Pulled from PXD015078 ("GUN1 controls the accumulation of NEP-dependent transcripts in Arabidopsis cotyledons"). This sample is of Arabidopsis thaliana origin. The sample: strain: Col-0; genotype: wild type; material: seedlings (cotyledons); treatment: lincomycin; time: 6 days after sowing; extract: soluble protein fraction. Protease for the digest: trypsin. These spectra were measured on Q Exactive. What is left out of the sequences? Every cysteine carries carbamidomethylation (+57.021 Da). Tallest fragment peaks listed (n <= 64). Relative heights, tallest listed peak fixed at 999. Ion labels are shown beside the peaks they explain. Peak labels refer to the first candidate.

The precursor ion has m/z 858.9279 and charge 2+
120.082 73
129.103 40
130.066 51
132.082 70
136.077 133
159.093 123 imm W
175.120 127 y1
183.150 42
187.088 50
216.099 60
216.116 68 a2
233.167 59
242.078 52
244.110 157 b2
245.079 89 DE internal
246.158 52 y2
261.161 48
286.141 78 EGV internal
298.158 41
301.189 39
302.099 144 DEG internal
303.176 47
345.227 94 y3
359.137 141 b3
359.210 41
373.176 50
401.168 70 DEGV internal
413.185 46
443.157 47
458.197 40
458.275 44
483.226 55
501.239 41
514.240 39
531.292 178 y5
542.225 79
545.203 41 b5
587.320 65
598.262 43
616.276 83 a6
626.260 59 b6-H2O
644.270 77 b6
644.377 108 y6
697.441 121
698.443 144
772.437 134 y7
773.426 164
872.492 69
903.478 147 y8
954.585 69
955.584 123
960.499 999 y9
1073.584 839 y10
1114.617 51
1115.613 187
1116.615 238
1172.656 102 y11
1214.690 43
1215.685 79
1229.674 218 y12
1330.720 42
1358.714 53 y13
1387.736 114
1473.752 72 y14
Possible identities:
* GWDEGVIGMQIGEVAR (secure)
Formula: C74H117N21O24S | Monoisotopic mass: 1715.8301 Da | Error: +6.5 ppm | Explained intensity: 60% | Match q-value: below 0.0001 | Protein: Peptidyl-prolyl cis-trans isomerase FKBP12 (FKBP12, Q8LGG0) | Position in protein: 62-77 | Taxon: Arabidopsis thaliana | Precursor neutral mass: 1715.841 Da | Order taken from the database: G1-W2, G12-E13